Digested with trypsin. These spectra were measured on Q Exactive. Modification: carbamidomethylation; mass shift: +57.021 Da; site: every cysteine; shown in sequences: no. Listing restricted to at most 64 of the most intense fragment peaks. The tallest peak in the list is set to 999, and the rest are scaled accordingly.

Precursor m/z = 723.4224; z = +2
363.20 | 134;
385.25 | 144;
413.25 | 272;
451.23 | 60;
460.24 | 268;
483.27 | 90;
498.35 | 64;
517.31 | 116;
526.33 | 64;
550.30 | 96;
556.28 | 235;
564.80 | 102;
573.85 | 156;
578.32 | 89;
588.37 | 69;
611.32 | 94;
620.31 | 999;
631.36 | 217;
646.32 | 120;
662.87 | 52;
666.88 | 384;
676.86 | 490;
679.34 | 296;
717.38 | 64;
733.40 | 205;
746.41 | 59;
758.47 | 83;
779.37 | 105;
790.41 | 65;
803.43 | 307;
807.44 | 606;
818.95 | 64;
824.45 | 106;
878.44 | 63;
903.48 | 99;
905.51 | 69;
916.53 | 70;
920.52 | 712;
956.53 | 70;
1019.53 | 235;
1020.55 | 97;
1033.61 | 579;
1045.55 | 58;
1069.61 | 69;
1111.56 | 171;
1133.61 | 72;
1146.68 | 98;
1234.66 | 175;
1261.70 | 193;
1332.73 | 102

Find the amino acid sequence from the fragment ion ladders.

The precursor ion at m/z 723.4224 carries charge 2+, so its neutral mass is 1444.830 Da.

y series, read from the C-terminus, starting from water plus a proton (19.018):
y 451.23: +432.21 = residues left unassigned
y 550.30: +99.07 = V
y 679.34: +129.04 = E
y 807.44: +128.10 = K
y 920.52: +113.08 = L/I
y 1033.61: +113.09 = L/I
y 1146.68: +113.07 = L/I
y 1261.70: +115.02 = D
y 1332.73: +71.03 = A
Delta mass, final y ion to intact peptide (MH+): 113.11 = L/I

Sequence with mass gaps: LADLLLKEV[gap 432.21]. L stands for leucine or isoleucine, which have the same mass.

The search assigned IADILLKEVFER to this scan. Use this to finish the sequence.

The gap of 432.21 is FER, calculated 432.212.
Total: 1444.829 Da calculated, 1444.830 Da from the precursor.

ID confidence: 0.99
Annotated peaks: 451.23 is y3 +FER, 550.30 is y4 +V, 679.34 is y5 +E, 807.44 is y6 +K, 920.52 is y7 +L, 1033.61 is y8 +L, 517.31 is y8++, 1146.68 is y9 +I, 573.85 is y9++, 1261.70 is y10 +D, 631.36 is y10++, 1332.73 is y11 +A, 666.88 is y11++, 526.33 is b5, 790.41 is y6-NH3, 903.48 is y7-NH3